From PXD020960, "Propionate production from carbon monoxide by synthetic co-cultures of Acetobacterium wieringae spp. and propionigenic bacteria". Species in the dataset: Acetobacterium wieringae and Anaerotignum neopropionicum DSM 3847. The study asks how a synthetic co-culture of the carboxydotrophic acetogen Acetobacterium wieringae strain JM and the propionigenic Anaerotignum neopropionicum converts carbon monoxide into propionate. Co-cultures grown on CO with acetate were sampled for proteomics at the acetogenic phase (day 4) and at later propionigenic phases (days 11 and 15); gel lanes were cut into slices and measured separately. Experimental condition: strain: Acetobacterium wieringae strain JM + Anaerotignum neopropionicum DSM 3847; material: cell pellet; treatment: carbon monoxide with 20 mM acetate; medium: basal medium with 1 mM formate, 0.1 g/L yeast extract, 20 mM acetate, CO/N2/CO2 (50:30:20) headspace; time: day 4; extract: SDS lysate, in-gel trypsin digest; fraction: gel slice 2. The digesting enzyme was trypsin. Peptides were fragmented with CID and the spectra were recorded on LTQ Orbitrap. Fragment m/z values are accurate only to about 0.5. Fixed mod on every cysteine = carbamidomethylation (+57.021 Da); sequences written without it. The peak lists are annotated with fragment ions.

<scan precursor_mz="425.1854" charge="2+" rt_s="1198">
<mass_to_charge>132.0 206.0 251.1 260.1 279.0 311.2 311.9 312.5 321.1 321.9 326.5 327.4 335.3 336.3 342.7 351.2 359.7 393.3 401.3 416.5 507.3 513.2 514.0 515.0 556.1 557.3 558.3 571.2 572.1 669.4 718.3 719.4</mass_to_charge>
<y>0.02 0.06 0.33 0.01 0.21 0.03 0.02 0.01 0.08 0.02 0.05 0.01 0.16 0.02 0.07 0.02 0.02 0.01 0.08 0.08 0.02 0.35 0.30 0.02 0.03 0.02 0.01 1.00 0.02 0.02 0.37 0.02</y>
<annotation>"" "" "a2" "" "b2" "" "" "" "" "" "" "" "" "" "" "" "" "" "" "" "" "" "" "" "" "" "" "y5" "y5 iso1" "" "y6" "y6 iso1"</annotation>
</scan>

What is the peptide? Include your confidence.
MFGYM(+15.99)GK [near certain, 99%]

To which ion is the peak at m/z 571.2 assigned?
Assignment for m/z 571.2: y5, i.e. the last 5 residues (GYMGK), charge 1+.